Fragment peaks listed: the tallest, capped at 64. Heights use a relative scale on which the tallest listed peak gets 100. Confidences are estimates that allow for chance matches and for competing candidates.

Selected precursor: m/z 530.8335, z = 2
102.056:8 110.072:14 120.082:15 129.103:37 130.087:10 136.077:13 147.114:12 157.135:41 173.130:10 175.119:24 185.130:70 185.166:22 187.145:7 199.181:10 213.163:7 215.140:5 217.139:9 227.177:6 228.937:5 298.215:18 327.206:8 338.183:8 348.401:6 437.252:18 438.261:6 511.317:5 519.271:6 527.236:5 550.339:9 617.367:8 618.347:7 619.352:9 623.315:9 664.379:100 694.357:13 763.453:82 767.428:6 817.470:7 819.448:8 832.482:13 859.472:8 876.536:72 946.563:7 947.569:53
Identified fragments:
Y immonium	136.08
a_2	157.14
y_1	175.12
b_2	185.13
int(LV-CO)	185.17
int(LV)	213.16
b_3	298.22
int(LVN)	327.21
y_2	338.18
y_3	437.25
b_5	511.32
y_4	550.34
y_5	664.38
y_6	763.45
y_7	876.54
y_8	947.57
Rank 1: IALVNLVYR
Probability correct: 0.99
Mods: none; Mass error: +7.9 ppm; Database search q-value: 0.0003; Protein match: Molybdopterin molybdenumtransferase (DEACI_1417, A0A8S0W7T0); Position in protein: 480-488; Measured neutral mass: 1059.652 Da; Residues the ladder does not order: none

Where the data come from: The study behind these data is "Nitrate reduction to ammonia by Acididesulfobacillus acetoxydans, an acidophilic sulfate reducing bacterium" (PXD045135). Taxon: Acididesulfobacillus acetoxydans. Sample conditions: strain: DSM 29876; material: cells; medium: anoxic basal medium with glycerol and yeast extract; time: mid-exponential phase; treatment: nitrate as electron acceptor (20 mM nitrate). Protease for the digest: trypsin. Instrument and fragmentation method: Orbitrap Exploris 480, HCD.